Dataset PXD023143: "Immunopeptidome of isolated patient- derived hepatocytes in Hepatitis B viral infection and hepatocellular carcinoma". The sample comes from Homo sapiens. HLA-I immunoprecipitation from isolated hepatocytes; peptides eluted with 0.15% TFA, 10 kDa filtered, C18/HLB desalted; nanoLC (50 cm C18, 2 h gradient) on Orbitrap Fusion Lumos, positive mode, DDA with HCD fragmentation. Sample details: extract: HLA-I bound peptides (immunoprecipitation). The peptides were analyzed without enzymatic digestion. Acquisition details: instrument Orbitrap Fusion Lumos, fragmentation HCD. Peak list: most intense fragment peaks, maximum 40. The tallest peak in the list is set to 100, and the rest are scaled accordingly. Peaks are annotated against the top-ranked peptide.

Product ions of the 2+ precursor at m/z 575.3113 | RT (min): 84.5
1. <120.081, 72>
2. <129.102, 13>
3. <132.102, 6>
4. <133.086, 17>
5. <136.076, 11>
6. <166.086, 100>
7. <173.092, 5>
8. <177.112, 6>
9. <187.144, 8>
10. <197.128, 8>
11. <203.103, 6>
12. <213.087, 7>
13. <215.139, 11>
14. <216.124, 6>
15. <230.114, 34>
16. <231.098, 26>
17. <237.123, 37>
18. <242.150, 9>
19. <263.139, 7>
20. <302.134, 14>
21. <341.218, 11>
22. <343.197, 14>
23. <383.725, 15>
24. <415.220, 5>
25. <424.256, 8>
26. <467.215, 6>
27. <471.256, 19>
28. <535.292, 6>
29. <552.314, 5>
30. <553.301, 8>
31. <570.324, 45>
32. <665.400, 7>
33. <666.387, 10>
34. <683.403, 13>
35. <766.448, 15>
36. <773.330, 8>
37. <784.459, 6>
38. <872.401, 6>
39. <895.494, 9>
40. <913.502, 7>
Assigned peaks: [(120.081, "imm(F)"), (166.086, "y(1)"), (187.144, "int. LT-CO"), (197.128, "int. LT-H2O"), (203.103, "int. TE-CO"), (213.087, "b(2)-NH3"), (215.139, "int. LT"), (230.114, "b(2)"), (231.098, "int. TE"), (237.123, "y(2)"), (242.150, "int. QL"), (302.134, "int. TEA"), (341.218, "int. LQV"), (343.197, "b(3)"), (415.220, "int. LTEA"), (467.215, "y(4)"), (471.256, "b(4)"), (552.314, "b(5)-H2O"), (553.301, "b(5)-NH3"), (570.324, "b(5)"), (665.400, "b(6)-H2O"), (666.387, "b(6)-NH3"), (683.403, "b(6)"), (766.448, "b(7)-H2O"), (784.459, "b(7)"), (895.494, "b(8)-H2O"), (913.502, "b(8)")]
Putative peptide: TQLQVLTEAF
Estimated confidence: 0.99
Mods: none; Error: +0.3 ppm; Matched intensity: 82%; Backbone bonds with an ion: 8 of 9; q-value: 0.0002; Protein: Peflin (PEF1, Q9UBV8); Residues: 248-257; Order not shown by the fragments: T1-Q2